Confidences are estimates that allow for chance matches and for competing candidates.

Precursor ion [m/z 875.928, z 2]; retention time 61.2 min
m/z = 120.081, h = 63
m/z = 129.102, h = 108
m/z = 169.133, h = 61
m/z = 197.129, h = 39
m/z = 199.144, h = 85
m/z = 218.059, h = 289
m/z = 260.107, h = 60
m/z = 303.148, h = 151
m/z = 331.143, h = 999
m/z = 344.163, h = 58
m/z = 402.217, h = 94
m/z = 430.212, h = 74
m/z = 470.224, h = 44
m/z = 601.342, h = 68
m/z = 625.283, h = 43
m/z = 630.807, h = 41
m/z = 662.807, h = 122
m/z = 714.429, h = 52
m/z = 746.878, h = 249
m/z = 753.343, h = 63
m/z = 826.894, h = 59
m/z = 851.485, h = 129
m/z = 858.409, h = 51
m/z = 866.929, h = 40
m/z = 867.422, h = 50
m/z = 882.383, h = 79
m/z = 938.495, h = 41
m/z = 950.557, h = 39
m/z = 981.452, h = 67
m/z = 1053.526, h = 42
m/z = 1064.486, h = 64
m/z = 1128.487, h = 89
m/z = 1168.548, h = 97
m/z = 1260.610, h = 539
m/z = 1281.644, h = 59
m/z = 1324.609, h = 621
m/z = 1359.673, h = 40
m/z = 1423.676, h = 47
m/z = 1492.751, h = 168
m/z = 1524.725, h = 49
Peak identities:
938.495: y7+
1053.526: y8+
1168.548: y9+
1281.644: y10+
1524.725: y12+
470.224: b4+
129.102: y1-H2O+
199.144: a2+
866.929: p-H2O++
867.422: p-NH3++
Leading candidate: [Acetyl]-ALDQLDDTEYRELK
Estimated probability: 0.35
Observed mass: 1749.841 Da

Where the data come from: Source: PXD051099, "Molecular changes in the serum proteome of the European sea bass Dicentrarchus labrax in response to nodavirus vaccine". Taxonomy: Dicentrarchus labrax. Protein digestion was performed with trypsin. Instrument | Orbitrap Exploris 480.